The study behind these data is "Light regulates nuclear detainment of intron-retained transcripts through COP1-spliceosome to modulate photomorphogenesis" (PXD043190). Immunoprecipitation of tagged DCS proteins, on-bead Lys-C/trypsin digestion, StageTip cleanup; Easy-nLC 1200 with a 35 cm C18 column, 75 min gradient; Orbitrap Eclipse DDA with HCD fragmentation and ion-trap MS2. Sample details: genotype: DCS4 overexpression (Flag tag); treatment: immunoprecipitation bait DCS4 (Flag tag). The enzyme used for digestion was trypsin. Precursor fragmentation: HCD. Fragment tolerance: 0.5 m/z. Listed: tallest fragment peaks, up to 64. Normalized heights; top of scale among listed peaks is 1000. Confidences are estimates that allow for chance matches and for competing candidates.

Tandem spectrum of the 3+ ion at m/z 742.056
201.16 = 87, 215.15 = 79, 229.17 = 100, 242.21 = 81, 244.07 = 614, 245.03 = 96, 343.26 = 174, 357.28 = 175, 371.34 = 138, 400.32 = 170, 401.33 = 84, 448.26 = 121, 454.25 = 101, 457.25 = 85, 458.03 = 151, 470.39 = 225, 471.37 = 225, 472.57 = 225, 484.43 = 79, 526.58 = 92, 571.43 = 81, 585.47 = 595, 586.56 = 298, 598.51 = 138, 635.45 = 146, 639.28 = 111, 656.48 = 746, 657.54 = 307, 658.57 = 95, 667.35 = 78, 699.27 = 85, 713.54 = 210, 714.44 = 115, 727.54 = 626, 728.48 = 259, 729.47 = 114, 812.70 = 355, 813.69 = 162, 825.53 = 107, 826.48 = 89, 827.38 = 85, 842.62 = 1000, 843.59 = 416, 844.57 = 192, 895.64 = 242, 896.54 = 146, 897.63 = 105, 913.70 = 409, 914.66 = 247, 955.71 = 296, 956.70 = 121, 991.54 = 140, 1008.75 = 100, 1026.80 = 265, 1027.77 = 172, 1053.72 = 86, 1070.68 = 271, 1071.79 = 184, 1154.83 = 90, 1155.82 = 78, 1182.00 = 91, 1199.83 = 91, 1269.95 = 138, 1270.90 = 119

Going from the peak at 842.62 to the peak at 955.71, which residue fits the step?
The spacing of 113.09 matches leucine or isoleucine (L/I), whose residue mass is 113.08.

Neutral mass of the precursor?
(m/z − 1.00728) × 3 = 2223.146 Da.

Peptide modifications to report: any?
No.

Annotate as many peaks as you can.
244.07 -> y2 | 400.32 -> y3 | 585.47 -> y5 | 656.48 -> y6 | 727.54 -> y7 | 842.62 -> y8 | 955.71 -> y9 | 1070.68 -> y10 | 371.34 -> b3 | 470.39 -> b4 | 598.51 -> b5 | 713.54 -> b6 | 357.28 -> b6++ | 812.70 -> b7 | 913.70 -> b8 | 1026.80 -> b9 | 1154.83 -> b10 | 1269.95 -> b11 | 635.45 -> b11++ | 825.53 -> y8-NH3 | 895.64 -> b8-H2O | 1008.75 -> b9-H2O | 586.56 -> y5 13C | 657.54 -> y6 13C | 714.44 -> b6 13C | 728.48 -> y7 13C | 813.69 -> b7 13C | 843.59 -> y8 13C | 896.54 -> b8-H2O 13C | 914.66 -> b8 13C | 956.70 -> y9 13C | 1027.77 -> b9 13C | 1071.79 -> y10 13C | 1155.82 -> b10 13C | 1270.90 -> b11 13C

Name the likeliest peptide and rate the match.
KEIVQDVTLQDLDAANARPQ
Est. probability: 0.99
Other candidates: none found

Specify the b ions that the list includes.
b3, b4, b5, b6, b7, b8, b9, b10 and b11.

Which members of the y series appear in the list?
y2, y3, y5, y6, y7, y8, y9 and y10.